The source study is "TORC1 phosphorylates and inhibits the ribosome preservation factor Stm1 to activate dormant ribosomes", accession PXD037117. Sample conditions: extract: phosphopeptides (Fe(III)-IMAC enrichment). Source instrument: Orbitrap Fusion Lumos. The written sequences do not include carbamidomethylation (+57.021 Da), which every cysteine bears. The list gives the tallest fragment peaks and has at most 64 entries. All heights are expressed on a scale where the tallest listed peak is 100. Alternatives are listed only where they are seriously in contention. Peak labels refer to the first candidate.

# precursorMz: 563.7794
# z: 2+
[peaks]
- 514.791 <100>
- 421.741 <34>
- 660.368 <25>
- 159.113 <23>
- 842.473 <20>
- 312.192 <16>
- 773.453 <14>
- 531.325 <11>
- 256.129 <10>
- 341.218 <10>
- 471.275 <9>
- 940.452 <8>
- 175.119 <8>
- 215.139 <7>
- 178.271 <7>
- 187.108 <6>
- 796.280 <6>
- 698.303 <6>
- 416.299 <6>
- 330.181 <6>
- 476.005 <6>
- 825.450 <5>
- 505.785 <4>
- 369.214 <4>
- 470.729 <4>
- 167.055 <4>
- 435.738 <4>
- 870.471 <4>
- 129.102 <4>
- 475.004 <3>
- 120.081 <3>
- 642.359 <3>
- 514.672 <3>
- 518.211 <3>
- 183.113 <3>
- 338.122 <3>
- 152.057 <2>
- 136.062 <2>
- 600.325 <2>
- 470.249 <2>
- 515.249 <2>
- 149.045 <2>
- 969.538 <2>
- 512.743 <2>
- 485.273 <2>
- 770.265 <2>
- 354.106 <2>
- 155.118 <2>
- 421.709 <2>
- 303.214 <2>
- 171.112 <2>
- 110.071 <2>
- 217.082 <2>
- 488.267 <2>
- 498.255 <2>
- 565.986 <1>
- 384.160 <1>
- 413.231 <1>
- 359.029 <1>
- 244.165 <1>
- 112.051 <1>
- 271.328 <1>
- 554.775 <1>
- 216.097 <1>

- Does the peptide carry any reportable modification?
  Yes, the following: phosphorylation on S3.

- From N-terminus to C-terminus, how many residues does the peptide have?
  Peptide length = 9 residues.

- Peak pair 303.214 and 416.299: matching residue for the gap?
  The gap comes to 113.085. The residue that fits is leucine or isoleucine (L/I), residue mass 113.084.

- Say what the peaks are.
  175.119 [y1 +R], 303.214 [y2 +K], 416.299 [y3 +L], 531.325 [y4 +D], 660.368 [y5 +E], 773.453 [y6 +L], 940.452 [y7 +S[+79.9663]], 470.729 [y7²⁺], 187.108 [b2 +SV], 354.106 [b3 +S[+79.9663]], 642.359 [y5-H2O], 842.473 [y7-H3PO4], 421.741 [y7-H3PO4²⁺], 471.275 [y8-H3PO4²⁺], 256.129 [b3-H3PO4], 369.214 [b4-H3PO4], 498.255 [b5-H3PO4], 159.113 [a2], 514.791 [prec-H3PO4²⁺], 554.775 [prec-H2O²⁺]

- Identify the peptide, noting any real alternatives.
  SVS[+79.9663]LEDLKR
How sure: near certain, 99%

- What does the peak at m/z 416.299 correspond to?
  That peak, m/z 416.299, is y3: the last 3 residues (LKR), charge 1+.

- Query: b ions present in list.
  b2 and b3.